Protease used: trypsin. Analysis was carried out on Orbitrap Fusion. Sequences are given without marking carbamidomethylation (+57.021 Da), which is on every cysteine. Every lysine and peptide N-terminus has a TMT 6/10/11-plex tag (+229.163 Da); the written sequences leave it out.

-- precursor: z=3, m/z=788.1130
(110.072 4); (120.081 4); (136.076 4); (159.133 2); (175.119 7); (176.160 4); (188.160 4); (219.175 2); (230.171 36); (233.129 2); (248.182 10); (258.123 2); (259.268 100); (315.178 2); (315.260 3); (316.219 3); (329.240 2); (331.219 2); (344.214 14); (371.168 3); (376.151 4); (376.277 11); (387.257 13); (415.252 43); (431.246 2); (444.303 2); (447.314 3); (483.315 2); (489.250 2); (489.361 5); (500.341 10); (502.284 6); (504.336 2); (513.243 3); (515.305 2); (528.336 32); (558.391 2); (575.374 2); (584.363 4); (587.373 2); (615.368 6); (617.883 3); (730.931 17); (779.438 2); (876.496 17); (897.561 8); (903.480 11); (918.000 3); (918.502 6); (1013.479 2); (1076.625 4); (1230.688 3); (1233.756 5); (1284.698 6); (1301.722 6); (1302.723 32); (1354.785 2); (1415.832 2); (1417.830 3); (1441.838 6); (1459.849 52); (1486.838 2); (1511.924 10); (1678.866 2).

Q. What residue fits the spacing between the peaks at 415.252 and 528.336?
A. The residue matching the gap of 113.084 is leucine or isoleucine (L/I), residue mass 113.084.

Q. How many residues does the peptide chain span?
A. Residue count: 17.

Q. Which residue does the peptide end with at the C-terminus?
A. The residue is arginine (R).

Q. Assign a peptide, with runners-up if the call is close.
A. {"NAIPYDPEKPFVTSGIR": "99%"}

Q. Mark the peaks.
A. y1 175.119; y7 779.438; y8 876.496; y9 1233.756; y11 1459.849; y14 2+ 918.000; b1 344.214; b2 415.252; b3 528.336; b6 903.480; b9 1486.838; y11-H2O 1441.838; a1 316.219; a2 387.257; a3 500.341; internal-PYD 376.151; internal-PEK 584.363; immonium F 120.081; immonium Y 136.076; tag ion 230.171; y14 2+ 13C 918.502